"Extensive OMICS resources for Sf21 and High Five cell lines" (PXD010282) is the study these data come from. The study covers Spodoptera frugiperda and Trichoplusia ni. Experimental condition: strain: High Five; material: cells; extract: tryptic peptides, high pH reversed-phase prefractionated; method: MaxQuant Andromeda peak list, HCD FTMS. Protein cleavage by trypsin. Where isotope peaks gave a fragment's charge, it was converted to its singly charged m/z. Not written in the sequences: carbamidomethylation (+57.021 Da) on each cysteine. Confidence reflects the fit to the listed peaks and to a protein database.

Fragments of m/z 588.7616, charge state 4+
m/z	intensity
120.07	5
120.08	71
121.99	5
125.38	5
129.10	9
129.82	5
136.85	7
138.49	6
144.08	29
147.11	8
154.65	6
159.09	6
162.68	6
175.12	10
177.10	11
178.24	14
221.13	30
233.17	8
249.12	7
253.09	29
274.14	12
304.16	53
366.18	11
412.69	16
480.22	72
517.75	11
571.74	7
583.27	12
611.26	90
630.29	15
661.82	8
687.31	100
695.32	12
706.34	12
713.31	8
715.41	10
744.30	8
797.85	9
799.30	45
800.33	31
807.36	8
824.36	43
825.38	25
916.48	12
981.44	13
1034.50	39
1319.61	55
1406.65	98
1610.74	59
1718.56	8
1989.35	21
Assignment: DHINMMGFSGNNPLHGPNDER
Chance of being right: 0.95
Other contenders: none found
Modified residues: none; Molecular formula: C97H146N32O33S2; Monoisotopic mass: 2351.0171 Da; Error: +0.1 ppm; Intensity explained: 66%; Backbone bonds with an ion: 13 of 20; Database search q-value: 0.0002; Protein's organism: Trichoplusia ni; Measured neutral mass: 2351.017 Da
Marked peaks: F immonium 120.08, y1+ 175.12, b2+ 253.09, y2+ 304.16, b3+ 366.18, y7++ 412.69, b4+ 480.22, y9++ 517.75, a5+ 583.27, b5+ 611.26, y5+ 630.29, y6+ 687.31, y13-NH3++ 695.32, y7+ 824.36, y9+ 1034.50, y12+ 1319.61, y13+ 1406.65, y15+ 1610.74